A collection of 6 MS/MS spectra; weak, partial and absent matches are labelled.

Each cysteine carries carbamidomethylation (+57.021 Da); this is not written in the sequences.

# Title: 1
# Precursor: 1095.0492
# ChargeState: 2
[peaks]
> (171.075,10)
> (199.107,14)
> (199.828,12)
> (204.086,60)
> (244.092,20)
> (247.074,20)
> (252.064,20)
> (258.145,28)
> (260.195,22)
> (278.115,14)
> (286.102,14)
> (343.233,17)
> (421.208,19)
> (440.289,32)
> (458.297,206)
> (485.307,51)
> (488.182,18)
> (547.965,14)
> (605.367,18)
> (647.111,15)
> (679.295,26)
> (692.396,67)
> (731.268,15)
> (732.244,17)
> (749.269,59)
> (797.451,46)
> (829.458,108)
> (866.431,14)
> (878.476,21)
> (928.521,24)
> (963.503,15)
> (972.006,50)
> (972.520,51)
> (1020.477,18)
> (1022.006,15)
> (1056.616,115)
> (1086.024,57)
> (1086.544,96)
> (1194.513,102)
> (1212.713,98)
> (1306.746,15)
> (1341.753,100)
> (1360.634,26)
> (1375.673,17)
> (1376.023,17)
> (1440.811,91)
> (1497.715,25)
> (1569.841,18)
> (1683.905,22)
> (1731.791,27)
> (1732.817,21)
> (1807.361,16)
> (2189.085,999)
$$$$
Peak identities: 260.20 = y2; 458.30 = y4; 605.37 = y5; 692.40 = y6; 829.46 = y7; 928.52 = y8; 1056.62 = y9; 1212.71 = y11; 1341.75 = y12; 1440.81 = y13; 1569.84 = y14; 1683.91 = y15; 972.01 = y18^2; 247.07 = b2; 749.27 = b7; 1360.63 = b13; 1497.72 = b14; 1731.79 = b16; 1022.01 = b19^2; 343.23 = y3-H2O; 440.29 = y4-H2O; 963.50 = y18-NH3^2; 488.18 = b5-H2O; 731.27 = b7-H2O; 732.24 = b7-NH3; 1086.02 = precursor-H2O^2; 1086.54 = precursor-NH3^2; 2189.09 = precursor; 199.11 = internal-PT; 244.09 = internal-NE
Candidate sequences: {"MDSTANEVEGVKVHSFPTIK": "very strong, 99%"}
Mods: none
Measured neutral mass: 2188.084 Da
Residues the ladder does not order: M1-D2, S3-A5, G10-V11, P17-T18

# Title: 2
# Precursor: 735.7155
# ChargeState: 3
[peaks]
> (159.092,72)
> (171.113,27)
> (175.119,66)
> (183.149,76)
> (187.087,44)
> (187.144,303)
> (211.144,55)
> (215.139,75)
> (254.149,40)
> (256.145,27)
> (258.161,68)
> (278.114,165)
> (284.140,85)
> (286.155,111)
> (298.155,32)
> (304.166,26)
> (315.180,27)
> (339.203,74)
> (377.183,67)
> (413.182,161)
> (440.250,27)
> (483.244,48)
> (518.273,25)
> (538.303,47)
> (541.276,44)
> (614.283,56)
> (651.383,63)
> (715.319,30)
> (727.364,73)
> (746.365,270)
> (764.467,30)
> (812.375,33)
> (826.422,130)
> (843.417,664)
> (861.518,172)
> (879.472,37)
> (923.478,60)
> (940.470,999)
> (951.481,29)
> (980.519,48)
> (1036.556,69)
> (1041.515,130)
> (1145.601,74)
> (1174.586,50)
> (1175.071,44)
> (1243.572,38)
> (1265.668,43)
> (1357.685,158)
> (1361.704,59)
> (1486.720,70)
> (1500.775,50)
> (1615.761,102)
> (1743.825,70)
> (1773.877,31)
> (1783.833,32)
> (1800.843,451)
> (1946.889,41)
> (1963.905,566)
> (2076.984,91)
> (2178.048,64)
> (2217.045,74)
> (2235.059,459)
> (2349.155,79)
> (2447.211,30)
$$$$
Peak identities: 518.27 = y4; 746.37 = y6; 843.42 = y7; 940.47 = y8; 1041.52 = y9; 286.16 = b2; 826.42 = b6; 923.48 = b7; 1036.56 = b8; 1265.67 = b10; 315.18 = y2-H2O; 1361.70 = y12-H2O; 1773.88 = y15-H2O; 951.48 = y16-H2O^2; 258.16 = a2; 339.20 = internal-PLQ; 413.18 = internal-PWE; 440.25 = internal-PLQT; 541.28 = internal-KPWE; 159.09 = Imm-W
Candidate sequences: {"VWKPWEPLQTPPPMGQWK": "very strong, 99%"}
Mods: none
Measured neutral mass: 2204.125 Da
Residues the ladder does not order: V1-W2, K3-E6, P13-M14, G15-K18

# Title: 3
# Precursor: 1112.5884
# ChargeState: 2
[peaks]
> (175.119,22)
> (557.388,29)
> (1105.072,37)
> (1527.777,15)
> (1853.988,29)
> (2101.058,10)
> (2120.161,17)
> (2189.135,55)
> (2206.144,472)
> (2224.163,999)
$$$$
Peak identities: 175.12 = y1; 557.39 = y4; 1527.78 = y15; 1853.99 = y18; 2224.16 = precursor
Candidate sequences: {"QLEVLNGPAQSGSPSSDLLRR": "weak, 60%", "something else": "weak, 40%"}
Measured neutral mass: 2223.162 Da

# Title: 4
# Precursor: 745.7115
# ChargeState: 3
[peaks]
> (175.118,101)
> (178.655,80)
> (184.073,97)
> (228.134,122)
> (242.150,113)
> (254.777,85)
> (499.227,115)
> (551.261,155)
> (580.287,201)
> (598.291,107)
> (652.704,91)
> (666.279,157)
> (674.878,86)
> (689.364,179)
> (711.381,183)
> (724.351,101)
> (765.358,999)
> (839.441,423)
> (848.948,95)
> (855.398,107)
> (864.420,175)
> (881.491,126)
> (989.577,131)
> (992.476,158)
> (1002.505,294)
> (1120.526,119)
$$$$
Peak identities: 175.12 = y1; 551.26 = y5; 666.28 = y6; 765.36 = y7; 864.42 = y8; 992.48 = y9; 1120.53 = y10; 499.23 = b4; 598.29 = b5; 711.38 = b6; 839.44 = b7; 1002.51 = b8; 580.29 = b5-H2O; 228.13 = internal-QV; 242.15 = internal-IQ
Candidate sequences: {"[Acetyl]-AHFTVIQYLQQVVDAMSSR": "very strong, 99%"}
Mods: acetylation on the N-terminus
Measured neutral mass: 2234.113 Da
Residues the ladder does not order: A1-T4, A15-S18

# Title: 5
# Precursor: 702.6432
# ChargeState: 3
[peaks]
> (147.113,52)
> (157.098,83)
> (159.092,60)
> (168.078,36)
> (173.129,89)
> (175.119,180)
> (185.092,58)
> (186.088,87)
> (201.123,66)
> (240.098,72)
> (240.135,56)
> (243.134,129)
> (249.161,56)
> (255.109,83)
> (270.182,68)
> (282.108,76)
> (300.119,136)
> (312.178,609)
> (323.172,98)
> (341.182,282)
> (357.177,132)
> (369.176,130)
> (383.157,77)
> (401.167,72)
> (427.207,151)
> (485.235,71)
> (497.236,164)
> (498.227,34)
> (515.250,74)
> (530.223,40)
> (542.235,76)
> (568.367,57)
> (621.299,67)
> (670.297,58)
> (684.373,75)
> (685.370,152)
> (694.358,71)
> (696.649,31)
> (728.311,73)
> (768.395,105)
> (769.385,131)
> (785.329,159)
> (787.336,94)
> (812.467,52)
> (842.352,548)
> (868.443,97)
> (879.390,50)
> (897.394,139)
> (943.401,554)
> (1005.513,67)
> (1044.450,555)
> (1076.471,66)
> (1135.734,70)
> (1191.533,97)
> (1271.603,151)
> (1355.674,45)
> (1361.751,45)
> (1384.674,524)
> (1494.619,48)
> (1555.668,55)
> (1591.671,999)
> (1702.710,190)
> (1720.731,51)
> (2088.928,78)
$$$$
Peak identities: 175.12 = y1; 312.18 = y2; 427.21 = y3; 542.24 = y4; 728.31 = y5; 785.33 = y6; 842.35 = y7; 943.40 = y8; 1044.45 = y9; 1191.53 = y10; 1494.62 = y13; 1591.67 = y14; 1720.73 = y15; 186.09 = b2; 515.25 = b5; 787.34 = y14-H2O^2; 1702.71 = y15-H2O; 168.08 = b2-H2O; 255.11 = b3-H2O; 369.18 = b4-NH3; 497.24 = b5-H2O; 498.23 = b5-NH3; 897.39 = b9-H2O; 696.65 = precursor-H2O^3; 157.10 = internal-PS-CO; 173.13 = internal-SL-CO; 185.09 = internal-PS; 201.12 = internal-SL; 243.13 = internal-LE; 282.11 = internal-PSD-H2O; 300.12 = internal-PSD; 401.17 = internal-PSDT; 159.09 = Imm-W
Candidate sequences: {"QGSLEPSDTFTTGGWDDHR": "very strong, 99%"}
Mods: none
Measured neutral mass: 2104.908 Da
Residues the ladder does not order: Q1-G2, S3-L4, S7-T9

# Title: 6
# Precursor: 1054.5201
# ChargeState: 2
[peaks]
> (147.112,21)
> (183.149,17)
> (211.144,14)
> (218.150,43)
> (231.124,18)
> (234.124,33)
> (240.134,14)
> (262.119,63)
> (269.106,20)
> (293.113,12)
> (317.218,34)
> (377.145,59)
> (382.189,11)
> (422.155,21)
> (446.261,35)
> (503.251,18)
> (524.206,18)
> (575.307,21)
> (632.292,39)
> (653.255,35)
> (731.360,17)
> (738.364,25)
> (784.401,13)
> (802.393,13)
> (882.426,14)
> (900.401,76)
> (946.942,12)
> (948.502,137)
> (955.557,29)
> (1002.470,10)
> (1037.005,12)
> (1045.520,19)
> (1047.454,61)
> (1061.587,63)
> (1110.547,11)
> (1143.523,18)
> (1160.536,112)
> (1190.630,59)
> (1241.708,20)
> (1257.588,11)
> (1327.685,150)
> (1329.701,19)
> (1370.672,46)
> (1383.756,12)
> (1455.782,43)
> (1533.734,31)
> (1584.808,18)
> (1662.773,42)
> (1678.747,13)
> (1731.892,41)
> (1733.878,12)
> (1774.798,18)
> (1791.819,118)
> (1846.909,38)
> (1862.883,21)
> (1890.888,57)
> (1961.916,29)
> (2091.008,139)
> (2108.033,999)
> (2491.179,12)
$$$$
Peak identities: 147.11 = y1; 218.15 = y2; 317.22 = y3; 446.26 = y4; 575.31 = y5; 738.36 = y6; 948.50 = y8; 1061.59 = y9; 1190.63 = y10; 1327.69 = y11; 1455.78 = y12; 1731.89 = y14; 1846.91 = y15; 262.12 = b2; 377.15 = b3; 653.26 = b5; 1047.45 = b8; 1160.54 = b9; 1257.59 = b10; 1370.67 = b11; 1533.73 = b12; 1662.77 = b13; 1791.82 = b14; 1890.89 = b15; 1961.92 = b16; 784.40 = y13-NH3^2; 900.40 = b7-H2O; 1774.80 = b14-NH3; 234.12 = a2; 1862.88 = a15; 1045.52 = precursor-H2O^2; 2108.03 = precursor; 183.15 = internal-LP-CO; 211.14 = internal-LP; 293.11 = internal-YE; 422.16 = internal-YEE; 503.25 = internal-PIYE; 632.29 = internal-PIYEE; 731.36 = internal-PIYEEV
Candidate sequences: {"NFDFEKHELPIYEEVAK": "very strong, 99%"}
Mods: none
Measured neutral mass: 2107.026 Da
Residues the ladder does not order: N1-F2, F4-E5

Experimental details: The sample is from Nematostella vectensis. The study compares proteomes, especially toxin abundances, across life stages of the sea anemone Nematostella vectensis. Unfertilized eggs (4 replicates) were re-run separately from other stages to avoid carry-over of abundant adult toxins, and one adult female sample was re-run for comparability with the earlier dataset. Protein digestion was performed with trypsin. MS instrument: Q Exactive. Fragment m/z values are singly charged equivalents where a charge could be assigned, and as recorded otherwise.